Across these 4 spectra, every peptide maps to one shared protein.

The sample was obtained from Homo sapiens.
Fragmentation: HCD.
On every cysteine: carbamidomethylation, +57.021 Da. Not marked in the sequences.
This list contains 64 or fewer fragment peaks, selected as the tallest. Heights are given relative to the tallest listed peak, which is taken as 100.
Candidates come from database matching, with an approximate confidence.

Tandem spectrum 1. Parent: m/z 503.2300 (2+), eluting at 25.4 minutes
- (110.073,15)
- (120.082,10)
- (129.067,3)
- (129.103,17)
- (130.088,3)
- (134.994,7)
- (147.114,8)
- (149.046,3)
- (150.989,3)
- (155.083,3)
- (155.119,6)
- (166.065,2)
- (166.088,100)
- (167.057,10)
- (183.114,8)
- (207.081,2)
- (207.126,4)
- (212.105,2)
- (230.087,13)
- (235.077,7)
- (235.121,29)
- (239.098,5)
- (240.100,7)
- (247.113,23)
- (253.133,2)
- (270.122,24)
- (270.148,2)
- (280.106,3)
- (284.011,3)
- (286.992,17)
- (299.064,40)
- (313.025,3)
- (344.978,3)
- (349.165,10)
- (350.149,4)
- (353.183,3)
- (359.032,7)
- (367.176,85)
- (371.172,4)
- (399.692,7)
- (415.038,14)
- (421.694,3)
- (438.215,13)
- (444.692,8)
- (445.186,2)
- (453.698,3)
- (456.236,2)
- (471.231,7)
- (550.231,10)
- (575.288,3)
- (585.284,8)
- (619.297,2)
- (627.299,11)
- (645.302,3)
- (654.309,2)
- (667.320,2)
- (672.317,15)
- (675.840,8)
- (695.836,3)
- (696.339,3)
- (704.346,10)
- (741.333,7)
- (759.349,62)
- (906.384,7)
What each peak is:
270.12,y2 +HN
367.18,y3 +P
438.22,y4 +A
585.28,y5 +F
672.32,y6 +S
759.35,y7 +S
906.38,y8 +M[Oxidation]
453.70,y8 2+
247.11,b2 +VM[Oxidation]
349.17,y3-H2O
350.15,y3-NH3
654.31,y6-H2O
741.33,y7-H2O
371.17,y7-H2O 2+
421.69,y8-CH4SO 2+
444.69,y8-H2O 2+
445.19,y8-NH3 2+
183.11,b2-CH4SO
270.15,b3-CH4SO
575.29,b6-CH4SO
471.23,prec-CH4SO 2+
207.08,int M[Oxidation]S-CO
207.13,int PH-CO
235.08,int M[Oxidation]S
235.12,int PH
110.07,imm(H)
120.08,imm(F)
Proposed sequence: VM[Oxidation]SSFAPHN - high

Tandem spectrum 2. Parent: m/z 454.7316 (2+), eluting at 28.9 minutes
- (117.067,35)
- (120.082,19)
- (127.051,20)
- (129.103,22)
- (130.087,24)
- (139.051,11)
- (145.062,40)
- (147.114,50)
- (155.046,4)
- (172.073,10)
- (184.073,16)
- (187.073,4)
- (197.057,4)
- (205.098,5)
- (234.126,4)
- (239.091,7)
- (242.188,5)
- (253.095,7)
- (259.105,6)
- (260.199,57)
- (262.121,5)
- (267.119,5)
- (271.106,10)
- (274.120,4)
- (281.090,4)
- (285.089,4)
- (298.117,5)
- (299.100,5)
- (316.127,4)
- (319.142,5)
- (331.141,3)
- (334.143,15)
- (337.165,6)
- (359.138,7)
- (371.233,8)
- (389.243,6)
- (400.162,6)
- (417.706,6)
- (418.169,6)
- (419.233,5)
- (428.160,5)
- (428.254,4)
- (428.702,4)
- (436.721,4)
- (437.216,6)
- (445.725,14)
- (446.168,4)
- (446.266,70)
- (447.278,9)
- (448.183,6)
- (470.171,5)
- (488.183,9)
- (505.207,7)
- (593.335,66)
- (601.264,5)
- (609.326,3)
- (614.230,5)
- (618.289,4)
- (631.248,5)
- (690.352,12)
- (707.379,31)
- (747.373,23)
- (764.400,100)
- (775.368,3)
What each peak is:
147.11,y1 +K
260.20,y2 +I
389.24,y3 +E
446.27,y4 +G
593.34,y5 +F
707.38,y6 +N
764.40,y7 +G
145.06,b2 +GS
316.13,b4 +GN
129.10,y1-H2O
130.09,y1-NH3
242.19,y2-H2O
371.23,y3-H2O
428.25,y4-H2O
690.35,y6-NH3
747.37,y7-NH3
417.71,y8-NH3 2+
127.05,b2-H2O
184.07,b3-H2O
298.12,b4-H2O
299.10,b4-NH3
446.17,b5-NH3
631.25,b7-H2O
117.07,a2
445.73,prec-H2O 2+
172.07,int GN
187.07,int GE
205.10,int FG
234.13,int NF-CO
259.11,int SGN
262.12,int NF
319.14,int GNF
334.14,int FGE
120.08,imm(F)
Proposed sequence: GSGNFGEIK - high

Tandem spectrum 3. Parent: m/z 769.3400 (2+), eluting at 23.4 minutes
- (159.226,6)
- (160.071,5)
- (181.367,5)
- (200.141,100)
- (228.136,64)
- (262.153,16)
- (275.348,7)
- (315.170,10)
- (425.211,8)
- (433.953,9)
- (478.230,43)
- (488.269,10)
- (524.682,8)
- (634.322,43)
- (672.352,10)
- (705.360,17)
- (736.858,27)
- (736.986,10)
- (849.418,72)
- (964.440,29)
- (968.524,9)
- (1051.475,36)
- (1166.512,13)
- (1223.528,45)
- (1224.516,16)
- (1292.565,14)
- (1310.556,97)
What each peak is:
262.15,y2 +SR
478.23,y4 +SE
634.32,y6 +GV
705.36,y7 +A
849.42,y9 +GS
425.21,y9 2+
964.44,y10 +D
1051.48,y11 +S
1166.51,y12 +D
1223.53,y13 +G
1310.56,y14 +S
228.14,b2 +NL
315.17,b3 +S
200.14,a2
Proposed sequence: NLSGDSDGSAGVSESR - fairly high

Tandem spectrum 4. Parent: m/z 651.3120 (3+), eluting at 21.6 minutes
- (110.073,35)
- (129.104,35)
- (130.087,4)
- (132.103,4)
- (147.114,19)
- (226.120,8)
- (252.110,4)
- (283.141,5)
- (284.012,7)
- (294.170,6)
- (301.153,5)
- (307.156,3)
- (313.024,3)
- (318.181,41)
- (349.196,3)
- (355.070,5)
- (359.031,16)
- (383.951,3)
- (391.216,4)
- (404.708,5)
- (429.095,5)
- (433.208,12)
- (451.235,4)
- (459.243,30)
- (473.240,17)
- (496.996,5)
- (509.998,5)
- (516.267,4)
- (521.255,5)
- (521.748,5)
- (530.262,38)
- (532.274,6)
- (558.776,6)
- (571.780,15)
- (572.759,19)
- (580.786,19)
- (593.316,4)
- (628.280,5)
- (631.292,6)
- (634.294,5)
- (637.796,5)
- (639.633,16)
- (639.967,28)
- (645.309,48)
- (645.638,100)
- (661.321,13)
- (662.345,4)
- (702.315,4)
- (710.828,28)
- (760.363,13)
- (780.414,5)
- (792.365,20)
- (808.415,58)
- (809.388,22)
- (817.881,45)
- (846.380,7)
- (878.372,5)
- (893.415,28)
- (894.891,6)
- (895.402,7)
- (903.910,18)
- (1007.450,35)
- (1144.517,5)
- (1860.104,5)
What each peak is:
147.11,y1 +K
318.18,y3 +GN
433.21,y4 +D
532.27,y5 +V
661.32,y6 +E
792.37,y7 +M
893.42,y8 +T
1007.45,y9 +N
1144.52,y10 +H
572.76,y10 2+
294.17,b2 +HR
593.32,b5 +TPT
808.42,b7 +SQ
404.71,b7 2+
473.24,b8 2+ +H
530.26,b9 2+ +N
580.79,b10 2+ +T
710.83,b12 2+ +ME
760.36,b13 2+ +V
817.88,b14 2+ +D
846.38,b15 2+ +G
129.10,y1-H2O
130.09,y1-NH3
301.15,y3-NH3
628.28,y11-NH3 2+
662.35,b6-H2O
521.26,b9-H2O 2+
521.75,b9-NH3 2+
571.78,b10-H2O 2+
637.80,b11-NH3 2+
702.32,b12-NH3 2+
894.89,b16-NH3 2+
780.41,a7
645.31,prec-H2O 3+
645.64,prec-NH3 3+
252.11,int HN
110.07,imm(H)
Proposed sequence: HRTPTSQHNTMEVDGNK - high

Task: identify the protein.
Transcription factor SOX-5 (SOX5, P35711).

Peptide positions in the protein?
HRTPTSQHNTMEVDGNK (80-96), VMSSFAPHN (97-105), GSGNFGEIK (181-189), NLSGDSDGSAGVSESR (526-541).

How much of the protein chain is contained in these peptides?
51 of the 763 residues, or 7%.